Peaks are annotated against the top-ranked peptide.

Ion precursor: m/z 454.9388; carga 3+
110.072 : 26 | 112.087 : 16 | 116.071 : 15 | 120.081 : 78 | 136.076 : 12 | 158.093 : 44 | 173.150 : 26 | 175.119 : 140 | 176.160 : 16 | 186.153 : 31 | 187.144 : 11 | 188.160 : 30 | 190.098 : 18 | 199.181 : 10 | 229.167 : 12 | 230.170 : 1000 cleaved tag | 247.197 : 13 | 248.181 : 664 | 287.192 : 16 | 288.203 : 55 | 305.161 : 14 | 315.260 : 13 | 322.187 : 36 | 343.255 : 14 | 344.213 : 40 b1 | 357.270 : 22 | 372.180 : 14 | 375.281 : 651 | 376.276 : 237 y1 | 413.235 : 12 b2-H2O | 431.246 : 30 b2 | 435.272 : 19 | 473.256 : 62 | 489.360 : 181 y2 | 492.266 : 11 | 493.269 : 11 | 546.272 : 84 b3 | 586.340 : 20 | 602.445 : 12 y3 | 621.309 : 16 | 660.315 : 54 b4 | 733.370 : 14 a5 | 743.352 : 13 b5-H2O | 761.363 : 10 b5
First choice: [TMT6plex]-NSDNTLIK[TMT6plex] (99%)
Modifications: a TMT 6/10/11-plex tag on the N-terminus and a TMT 6/10/11-plex tag on K8
Molecular formula: C53[13C]8H105N13[15N]2O19
Theoretical neutral mass: 1361.7920 Da
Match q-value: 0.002
Neutral mass: 1361.795 Da

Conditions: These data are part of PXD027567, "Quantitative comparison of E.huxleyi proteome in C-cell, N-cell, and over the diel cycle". Organism of origin: Emiliania huxleyi. Peptides were generated by digestion with trypsin. The fragmentation method was HCD, and the measurements were made on Q Exactive HF.